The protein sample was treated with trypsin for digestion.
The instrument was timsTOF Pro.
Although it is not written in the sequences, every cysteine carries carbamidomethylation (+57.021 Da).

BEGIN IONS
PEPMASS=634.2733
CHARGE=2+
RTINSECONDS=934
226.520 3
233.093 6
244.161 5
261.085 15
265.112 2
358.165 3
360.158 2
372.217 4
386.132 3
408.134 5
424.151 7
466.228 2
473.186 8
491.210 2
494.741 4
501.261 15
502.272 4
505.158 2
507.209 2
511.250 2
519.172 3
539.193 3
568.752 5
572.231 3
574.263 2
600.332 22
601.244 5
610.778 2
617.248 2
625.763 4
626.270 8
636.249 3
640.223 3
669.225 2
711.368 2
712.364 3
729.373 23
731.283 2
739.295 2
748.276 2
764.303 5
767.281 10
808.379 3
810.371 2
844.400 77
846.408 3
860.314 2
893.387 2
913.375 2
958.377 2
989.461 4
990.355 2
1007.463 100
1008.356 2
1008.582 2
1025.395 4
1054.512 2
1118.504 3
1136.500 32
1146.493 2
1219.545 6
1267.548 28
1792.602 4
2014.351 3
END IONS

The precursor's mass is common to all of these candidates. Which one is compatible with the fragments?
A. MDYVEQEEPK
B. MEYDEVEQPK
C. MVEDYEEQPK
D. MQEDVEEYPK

Option B.

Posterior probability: 0.99
Ions assigned: 233.093 is a2 | 244.161 is y2 | 261.085 is b2 | 372.217 is y3 | 408.134 is int EYD | 424.151 is b3 | 473.186 is int DEVE | 501.261 is y4 | 568.752 is y9(2+) | 600.332 is y5 | 625.763 is p-NH3(2+) | 711.368 is y6-H2O | 729.373 is y6 | 739.295 is a6 | 767.281 is b6 | 844.400 is y7 | 989.461 is y8-H2O | 1007.463 is y8 | 1118.504 is y9-H2O | 1136.500 is y9